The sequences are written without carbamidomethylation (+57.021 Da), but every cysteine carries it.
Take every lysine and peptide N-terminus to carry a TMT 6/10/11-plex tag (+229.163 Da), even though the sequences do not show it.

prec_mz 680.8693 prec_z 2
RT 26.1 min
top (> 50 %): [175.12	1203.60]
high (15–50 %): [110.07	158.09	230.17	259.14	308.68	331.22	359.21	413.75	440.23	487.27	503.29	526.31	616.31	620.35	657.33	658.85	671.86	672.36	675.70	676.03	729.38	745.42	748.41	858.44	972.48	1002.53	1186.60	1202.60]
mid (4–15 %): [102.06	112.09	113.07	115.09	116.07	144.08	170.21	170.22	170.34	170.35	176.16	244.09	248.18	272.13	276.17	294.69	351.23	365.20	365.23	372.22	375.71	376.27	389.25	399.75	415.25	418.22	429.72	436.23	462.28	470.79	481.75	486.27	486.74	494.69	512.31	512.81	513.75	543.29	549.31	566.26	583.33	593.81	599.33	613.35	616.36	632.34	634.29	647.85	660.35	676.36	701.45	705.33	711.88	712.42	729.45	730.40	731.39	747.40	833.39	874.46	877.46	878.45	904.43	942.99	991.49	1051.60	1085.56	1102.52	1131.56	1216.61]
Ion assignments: y_1 at 175.12, intact tag at 230.17, b_1 at 359.21, y_4 at 503.29, b_5 at 858.44, b_6 at 972.48, precursor-NH3(2+) at 672.36, b_3 at 616.31, y_2-NH3 at 259.14, precursor-H2O(2+) at 671.86, y_6 at 745.42, y_8 at 1002.53, b_2 at 487.27, y_1-NH3 at 158.09, a_1 at 331.22, b_7 at 1085.56, y_7 at 874.46, immonium R-NH3 at 112.09, y_5 at 632.34, y_2 at 276.17, y_3 at 389.25, immonium E at 102.06, y_4-NH3 at 486.27, y_3-NH3 at 372.22
Assignment: EQELENLTR (0.99)
Modified residues: only the fixed ones
Share of listed intensity explained: 41%
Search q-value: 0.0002
Source protein: diguanylate cyclase (DQK91_08335, A0A6P1ZHD6)
Likely co-fragmented peptide: NAPTHEM(+15.99)LAQASEWGR, charge 3, m/z 681.67; its peaks: b_2 at 415.25, y_3 at 418.22, b_4 at 613.35, y_5 at 634.29, y_6 at 705.33, y_7 at 833.39, y_8 at 904.43

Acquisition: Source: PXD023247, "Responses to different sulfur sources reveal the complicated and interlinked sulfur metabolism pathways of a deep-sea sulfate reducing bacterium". The sample originates from Oceanidesulfovibrio marinus. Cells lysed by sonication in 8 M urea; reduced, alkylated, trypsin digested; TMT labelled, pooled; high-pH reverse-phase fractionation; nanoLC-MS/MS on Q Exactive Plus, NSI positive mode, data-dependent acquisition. Recorded for this sample: run type: fraction series; strain: CS1; material: cells. Proteins were cut into peptides with trypsin. Tandem mass spectra were obtained on Q Exactive Plus by means of HCD fragmentation.